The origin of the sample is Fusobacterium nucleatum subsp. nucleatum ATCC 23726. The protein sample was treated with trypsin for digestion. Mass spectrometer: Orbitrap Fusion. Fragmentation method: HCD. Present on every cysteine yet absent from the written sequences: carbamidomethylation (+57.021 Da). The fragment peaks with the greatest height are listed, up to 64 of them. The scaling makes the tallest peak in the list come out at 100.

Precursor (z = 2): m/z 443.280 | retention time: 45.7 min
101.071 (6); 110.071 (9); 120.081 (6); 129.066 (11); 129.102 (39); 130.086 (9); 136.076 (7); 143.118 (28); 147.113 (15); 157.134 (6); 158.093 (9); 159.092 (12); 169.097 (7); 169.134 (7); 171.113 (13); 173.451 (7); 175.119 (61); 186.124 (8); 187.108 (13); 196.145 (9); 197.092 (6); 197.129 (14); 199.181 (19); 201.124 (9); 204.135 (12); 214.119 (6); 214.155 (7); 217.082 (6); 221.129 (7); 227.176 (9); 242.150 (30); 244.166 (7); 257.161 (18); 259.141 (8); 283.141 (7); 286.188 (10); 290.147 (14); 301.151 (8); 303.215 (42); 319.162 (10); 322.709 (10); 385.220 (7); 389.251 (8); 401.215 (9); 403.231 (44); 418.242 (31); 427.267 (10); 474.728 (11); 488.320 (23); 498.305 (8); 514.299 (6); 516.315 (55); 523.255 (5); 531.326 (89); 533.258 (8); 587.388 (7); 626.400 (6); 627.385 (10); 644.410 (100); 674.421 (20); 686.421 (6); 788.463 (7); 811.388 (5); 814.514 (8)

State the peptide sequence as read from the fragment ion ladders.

Precursor: m/z 443.280; charge: 2+; neutral mass: 884.545 Da.

y series, C-terminal end first, starting from the mass of water plus a proton (19.018):
y1 147.113: +128.095 = K
y2 303.215: +156.102 = R
y3 418.242: +115.027 = D
y4 531.326: +113.084 = L/I
y5 644.410: +113.084 = L/I
y7 814.514: +170.104 = a gap that may be A + V, or G + L/I (this step gives no order)
MH+ minus the last y ion: 71.04 = A

b ions, from the N-terminus, starting at a proton (1.007):
b ion 129.066: +128.059 = a gap that may be Q, or A + G (this step gives no order)
b ion 242.150: +113.084 = L/I

b 129.066 plus y 814.514 differs from the neutral mass plus two protons by 57.02 = G

The spectrum matches AGILLDRK, whose calculated mass is 884.544 Da. Note that the steps do not separate L from I.

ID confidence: 99%
Marked peaks:
644.410 → y5
531.326 → y4
303.215 → y2
129.102 → y1-H2O
418.242 → y3
242.150 → b3
143.118 → internal-GI-CO
199.181 → internal-IL-CO
257.161 → y4-H2O^2+
147.113 → y1
171.113 → internal-GI
129.066 → b2
627.385 → y5-NH3
322.709 → y5^2+
286.188 → y2-NH3
130.086 → y1-NH3
227.176 → internal-IL
401.215 → y3-NH3
498.305 → internal-LLDR
814.514 → y7
214.155 → a3
385.220 → internal-LDR
514.299 → y4-NH3
101.071 → a2
626.400 → y5-H2O
Probably mixed in: VNSVVITR/2 at m/z 444.27, with y1 175.119, b2 214.119, b3 301.151, y3 389.251, y4 488.320, y5 587.388, y6 674.421, y7 788.463